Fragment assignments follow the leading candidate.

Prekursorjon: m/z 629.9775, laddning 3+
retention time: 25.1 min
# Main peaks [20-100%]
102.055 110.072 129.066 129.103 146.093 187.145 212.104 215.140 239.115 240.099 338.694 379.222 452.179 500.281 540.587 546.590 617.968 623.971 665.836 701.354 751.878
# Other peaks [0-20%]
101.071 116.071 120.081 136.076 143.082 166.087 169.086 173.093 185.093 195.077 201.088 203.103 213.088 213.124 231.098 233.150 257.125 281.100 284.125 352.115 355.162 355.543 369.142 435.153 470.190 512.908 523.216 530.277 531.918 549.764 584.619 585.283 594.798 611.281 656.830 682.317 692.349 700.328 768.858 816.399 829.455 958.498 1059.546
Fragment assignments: 101.071 (a1); 102.055 (y1-H2O); 110.072 (immonium H); 143.082 (internal AA); 173.093 (internal TA); 201.088 (internal AE); 203.103 (internal ET-CO); 213.088 (internal ET-H2O); 215.140 (y2-H2O); 231.098 (internal ET); 233.150 (y2); 239.115 (b2-H2O); 240.099 (b2-NH3); 257.125 (b2); 369.142 (b3-NH3); 470.190 (b4-NH3); 530.277 (y9²⁺); 594.798 (y10²⁺); 611.281 (b6-H2O); 623.971 (prec-H2O³⁺); 656.830 (y12-H2O²⁺); 665.836 (y12²⁺); 682.317 (b7-H2O); 692.349 (y13-H2O²⁺); 700.328 (b7); 701.354 (y13²⁺); 751.878 (y14²⁺); 768.858 (b14-H2O²⁺); 816.399 (y15²⁺); 829.455 (y7); 958.498 (y8); 1059.546 (y9)
Likeliest peptide: QQETAAAETETRTHTLT
Est. probability: 99%
Mods: none | Calculated mass: 1886.8970 Da | Mass error: +7.2 ppm | Neutral mass: 1886.911 Da | Residues the ladder does not order: T11-T15, L16-T17

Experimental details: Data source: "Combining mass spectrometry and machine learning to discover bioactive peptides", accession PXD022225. The biological source of the sample is Mus musculus. The sample: material: brain; strain: C57BL/KS; genotype: Lepr db/+; health: lean control; time: age 15 weeks. Keep in mind that nobody digested this sample with a protease before measuring it. Peptides were fragmented with HCD.